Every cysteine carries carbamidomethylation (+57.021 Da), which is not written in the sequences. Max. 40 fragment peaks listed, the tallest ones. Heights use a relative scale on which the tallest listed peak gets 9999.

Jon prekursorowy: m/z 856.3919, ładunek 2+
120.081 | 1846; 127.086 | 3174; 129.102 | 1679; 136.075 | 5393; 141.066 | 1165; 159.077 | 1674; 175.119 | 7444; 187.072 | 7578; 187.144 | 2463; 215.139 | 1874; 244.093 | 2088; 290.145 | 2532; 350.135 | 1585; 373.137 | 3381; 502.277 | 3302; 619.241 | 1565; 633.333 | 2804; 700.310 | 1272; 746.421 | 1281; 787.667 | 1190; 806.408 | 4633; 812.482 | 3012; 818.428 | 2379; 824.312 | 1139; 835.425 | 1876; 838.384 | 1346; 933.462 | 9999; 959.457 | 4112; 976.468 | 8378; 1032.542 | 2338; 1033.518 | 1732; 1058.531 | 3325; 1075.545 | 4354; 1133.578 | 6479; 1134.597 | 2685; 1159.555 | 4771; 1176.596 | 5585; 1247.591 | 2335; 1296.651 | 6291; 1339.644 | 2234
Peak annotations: 175.119 is y1; 290.145 is y2; 633.333 is y5; 746.421 is y6; 976.468 is y8; 1075.545 is y9; 1176.596 is y10; 1339.644 is y11; 187.072 is b2; 244.093 is b3; 373.137 is b4; 959.457 is y8-NH3; 1058.531 is y9-NH3; 1159.555 is y10-NH3; 619.241 is b6-H2O; 159.077 is a2; 187.144 is int(IT-CO); 215.139 is int(IT); 350.135 is int(GEY); 136.075 is Imm-Y
Top candidate: GEGEYTVDDITK(+43.01)ADR (fairly high, 90%)
Modified residues: carbamylation on K12 | Formula: C70H110N20O30 | Calculated monoisotopic mass: 1710.7697 Da | Error: -0.2 ppm | Bond coverage: 10 of 14 | Observed mass: 1710.769 Da | Residues the ladder does not order: G1-E2, T11-A13

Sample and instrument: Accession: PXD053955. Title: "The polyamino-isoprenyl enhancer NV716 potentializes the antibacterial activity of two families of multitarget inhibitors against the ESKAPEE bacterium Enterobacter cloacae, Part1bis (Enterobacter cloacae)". The biological material was derived from Enterobacter cloacae. Recorded for this sample: strain: ATCC 23355; material: cell lysate; extract: streptavidin enrichment of click-labelled proteins. Proteolysis: trypsin. Data acquired on Q Exactive Plus. These are deconvoluted peaks, so an ion of higher charge, the precursor included, can appear at its 1+ m/z.